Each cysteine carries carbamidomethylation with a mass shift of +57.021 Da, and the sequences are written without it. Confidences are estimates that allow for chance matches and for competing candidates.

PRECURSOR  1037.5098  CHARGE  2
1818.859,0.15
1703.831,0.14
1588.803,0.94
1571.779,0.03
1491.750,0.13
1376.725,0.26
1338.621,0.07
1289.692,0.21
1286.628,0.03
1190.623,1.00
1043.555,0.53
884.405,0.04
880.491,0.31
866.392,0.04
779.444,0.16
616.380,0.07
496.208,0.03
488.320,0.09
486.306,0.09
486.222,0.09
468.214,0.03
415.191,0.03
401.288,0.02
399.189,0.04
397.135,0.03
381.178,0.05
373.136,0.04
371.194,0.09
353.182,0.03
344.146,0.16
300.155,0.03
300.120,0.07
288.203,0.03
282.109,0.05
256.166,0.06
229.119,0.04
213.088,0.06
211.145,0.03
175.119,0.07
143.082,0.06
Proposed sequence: AALDDPDSVFYTYQSLIR
Confidence in the match: 99%
Formula: C94H140N22O31 | Precursor mass error: -0.2 ppm | Explained intensity: 93% | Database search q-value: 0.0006 | Precursor neutral mass: 2073.005 Da
Marked peaks:
* 143.082 = b2
* 175.119 = y1
* 213.088 = internal-DP
* 229.119 = internal-LD
* 256.166 = b3
* 282.109 = internal-PDS-H2O
* 288.203 = y2
* 300.120 = internal-PDS
* 300.155 = internal-ALD
* 344.146 = internal-LDD
* 353.182 = b4-H2O
* 371.194 = b4
* 399.189 = internal-PDSV
* 401.288 = y3
* 468.214 = b5-H2O
* 486.222 = b5
* 488.320 = y4
* 616.380 = y5
* 779.444 = y6
* 866.392 = b9-H2O
* 880.491 = y7
* 884.405 = b9
* 1043.555 = y8
* 1190.623 = y9
* 1289.692 = y10
* 1376.725 = y11
* 1491.750 = y12
* 1571.779 = y13-NH3
* 1588.803 = y13
* 1703.831 = y14
* 1818.859 = y15

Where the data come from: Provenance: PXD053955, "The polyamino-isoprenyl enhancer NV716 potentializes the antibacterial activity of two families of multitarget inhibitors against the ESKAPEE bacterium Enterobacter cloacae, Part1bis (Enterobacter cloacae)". The sample was sourced from Enterobacter cloacae. Conditions of this sample: strain: ATCC 23355; material: cell lysate; extract: streptavidin enrichment of click-labelled proteins. Protease for the digest: trypsin. Acquired on Q Exactive Plus. Multiply charged fragments may be listed at their singly charged m/z, since the data were charge-deconvoluted.